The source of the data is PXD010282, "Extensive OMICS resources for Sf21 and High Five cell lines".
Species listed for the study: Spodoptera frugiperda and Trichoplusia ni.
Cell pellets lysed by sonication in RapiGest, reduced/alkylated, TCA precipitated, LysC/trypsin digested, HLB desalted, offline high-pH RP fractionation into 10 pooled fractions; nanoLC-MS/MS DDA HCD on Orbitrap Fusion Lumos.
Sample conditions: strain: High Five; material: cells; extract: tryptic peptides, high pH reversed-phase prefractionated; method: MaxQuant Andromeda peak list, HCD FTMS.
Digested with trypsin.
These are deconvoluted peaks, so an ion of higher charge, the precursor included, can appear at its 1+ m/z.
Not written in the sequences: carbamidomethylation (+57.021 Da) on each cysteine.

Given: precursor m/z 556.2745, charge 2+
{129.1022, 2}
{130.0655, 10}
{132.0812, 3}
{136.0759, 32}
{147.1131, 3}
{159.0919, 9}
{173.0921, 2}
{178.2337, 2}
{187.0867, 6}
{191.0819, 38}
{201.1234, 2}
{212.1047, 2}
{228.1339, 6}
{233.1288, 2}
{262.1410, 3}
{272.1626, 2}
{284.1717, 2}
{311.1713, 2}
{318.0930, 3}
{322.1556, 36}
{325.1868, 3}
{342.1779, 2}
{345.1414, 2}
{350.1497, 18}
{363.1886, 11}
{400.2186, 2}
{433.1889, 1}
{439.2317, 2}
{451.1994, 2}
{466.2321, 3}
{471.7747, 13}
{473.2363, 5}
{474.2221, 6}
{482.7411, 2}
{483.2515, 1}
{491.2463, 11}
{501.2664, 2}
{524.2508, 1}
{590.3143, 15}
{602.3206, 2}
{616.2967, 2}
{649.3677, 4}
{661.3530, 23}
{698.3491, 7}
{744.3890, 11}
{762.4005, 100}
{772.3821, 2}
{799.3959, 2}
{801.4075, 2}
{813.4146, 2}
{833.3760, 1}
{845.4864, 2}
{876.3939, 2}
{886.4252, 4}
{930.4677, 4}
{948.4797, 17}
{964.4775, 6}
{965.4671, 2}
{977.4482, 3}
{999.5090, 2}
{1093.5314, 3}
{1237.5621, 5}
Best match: YWTAVQTDK
Confidence: firm
Runners-up: none close
Mods: none
Mass error: -0.1 ppm
Bond coverage: 8 of 8
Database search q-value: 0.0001
Order taken from the database: none
Explained peaks:
| m/z | ion |
|---|---|
| 147.1131 | y1 |
| 262.1410 | y2 |
| 363.1886 | y3 |
| 491.2463 | y4 |
| 590.3143 | y5 |
| 661.3530 | y6 |
| 762.4005 | y7 |
| 948.4797 | y8 |
| 350.1497 | b2 |
| 451.1994 | b3 |
| 129.1022 | y1-H2O |
| 473.2363 | y4-H2O |
| 474.2221 | y4-NH3 |
| 744.3890 | y7-H2O |
| 930.4677 | y8-H2O |
| 466.2321 | y8-NH3²⁺ |
| 433.1889 | b3-H2O |
| 322.1556 | a2 |
| 173.0921 | int(TA) |
| 228.1339 | int(VQ) |
| 272.1626 | int(TAV) |
| 345.1414 | int(QTD) |
| 400.2186 | int(TAVQ) |
| 136.0759 | Imm-Y |
| 159.0919 | Imm-W |